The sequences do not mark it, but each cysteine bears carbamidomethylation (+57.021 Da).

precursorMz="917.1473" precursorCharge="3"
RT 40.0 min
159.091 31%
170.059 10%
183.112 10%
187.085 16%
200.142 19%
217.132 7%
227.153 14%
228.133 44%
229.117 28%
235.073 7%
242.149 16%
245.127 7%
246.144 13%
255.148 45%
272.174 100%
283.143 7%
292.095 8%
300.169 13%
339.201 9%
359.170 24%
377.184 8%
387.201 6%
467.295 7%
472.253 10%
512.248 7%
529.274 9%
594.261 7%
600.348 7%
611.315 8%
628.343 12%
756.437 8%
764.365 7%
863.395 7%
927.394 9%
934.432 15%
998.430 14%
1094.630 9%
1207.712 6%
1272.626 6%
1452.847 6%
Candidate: WISM[+15.9949]GIEAANHAPIQKPFNLGVIQV
Conf.: possible, 60%
Close rivals: none found
Fragment ions: 159.091 is imm. W; 228.133 is y2-H2O; 229.117 is y2-NH3; 246.144 is y2; 272.174 is a2; 292.095 is int(SM[+15.9949]G); 300.169 is b2; 339.201 is int(PIQ); 359.170 is int(PFN); 387.201 is b3; 467.295 is int(PIQK); 472.253 is int(PFNL); 529.274 is int(PFNLG); 628.343 is int(PFNLGV); 1452.847 is y13

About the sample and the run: Sampled organism(s): Flavobacterium johnsoniae UW101. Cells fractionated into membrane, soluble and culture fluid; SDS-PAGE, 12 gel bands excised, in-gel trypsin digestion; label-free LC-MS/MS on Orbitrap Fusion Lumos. Conditions of this sample: strain: UW101; material: soluble fraction; extract: SDS-PAGE gel bands, trypsin digest. Proteolysis was carried out with trypsin. Spectra from Orbitrap Fusion Lumos.